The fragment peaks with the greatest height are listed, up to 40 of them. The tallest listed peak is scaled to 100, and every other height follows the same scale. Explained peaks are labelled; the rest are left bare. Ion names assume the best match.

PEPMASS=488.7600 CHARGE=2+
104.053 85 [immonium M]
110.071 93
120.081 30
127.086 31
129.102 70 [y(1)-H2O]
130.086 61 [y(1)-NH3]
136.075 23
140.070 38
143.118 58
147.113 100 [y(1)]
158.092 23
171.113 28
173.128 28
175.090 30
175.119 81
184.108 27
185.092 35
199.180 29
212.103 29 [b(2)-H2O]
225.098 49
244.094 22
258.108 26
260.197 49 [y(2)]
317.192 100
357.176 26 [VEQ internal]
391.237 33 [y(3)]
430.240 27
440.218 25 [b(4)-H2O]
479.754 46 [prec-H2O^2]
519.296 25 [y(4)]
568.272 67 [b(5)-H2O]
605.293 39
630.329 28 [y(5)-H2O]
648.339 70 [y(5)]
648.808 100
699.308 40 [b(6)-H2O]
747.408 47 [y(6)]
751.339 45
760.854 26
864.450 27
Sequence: QTVEQMLK
Confidence: high
Chemical formula: C41H73N11O14S | Monoisotopic mass: 975.5059 Da | Mass error: -0.5 ppm | Intensity explained: 44% | From protein: Elongation factor Ts (tsf, Q1LNF7) | Position in protein: 246-253 | Organism: Cupriavidus metallidurans

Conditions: Species of origin: Cupriavidus metallidurans CH34. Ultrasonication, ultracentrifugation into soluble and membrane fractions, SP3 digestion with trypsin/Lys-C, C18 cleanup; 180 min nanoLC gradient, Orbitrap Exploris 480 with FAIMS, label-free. The sample: medium: Tris-buffered mineral salt medium with sodium gluconate. Proteins were cut into peptides with trypsin. The spectra come from Orbitrap Exploris 480, and fragmentation was by HCD.